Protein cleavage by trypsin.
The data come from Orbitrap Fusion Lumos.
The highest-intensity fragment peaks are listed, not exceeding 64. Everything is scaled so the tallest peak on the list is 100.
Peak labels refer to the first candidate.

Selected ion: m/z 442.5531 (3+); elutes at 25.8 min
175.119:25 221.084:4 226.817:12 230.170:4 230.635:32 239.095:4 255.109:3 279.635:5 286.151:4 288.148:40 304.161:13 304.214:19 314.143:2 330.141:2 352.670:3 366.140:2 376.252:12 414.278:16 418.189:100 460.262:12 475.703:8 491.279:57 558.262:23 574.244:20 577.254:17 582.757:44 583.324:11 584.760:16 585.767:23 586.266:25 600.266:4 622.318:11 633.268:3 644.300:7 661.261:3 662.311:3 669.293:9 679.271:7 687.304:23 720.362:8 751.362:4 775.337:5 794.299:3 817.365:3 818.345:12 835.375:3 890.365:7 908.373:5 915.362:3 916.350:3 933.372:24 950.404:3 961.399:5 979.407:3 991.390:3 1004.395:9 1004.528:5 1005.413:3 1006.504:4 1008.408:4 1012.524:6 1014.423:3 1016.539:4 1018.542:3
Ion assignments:
  175.119 y1
  304.161 y2
  460.262 y3
  230.635 y3²⁺
  288.148 y4²⁺
  352.670 y5²⁺
  835.375 y6
  418.189 y6²⁺
  950.404 y7
  475.703 y7²⁺
  376.252 b1
  491.279 b2
  622.318 b3
  751.362 b4
  286.151 y2-H2O
  558.262 y4-NH3
  279.635 y4-NH3²⁺
  687.304 y5-NH3
  817.365 y6-H2O
  818.345 y6-NH3
  933.372 y7-NH3
Sequences that fit:
1. [TMTpro]-ADMEDRER (prob. 99%)
PTMs: a TMTpro tag on the N-terminus; Calculated monoisotopic mass: 1324.6366 Da; Precursor mass error: +0.7 ppm; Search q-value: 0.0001; Precursor neutral mass: 1324.637 Da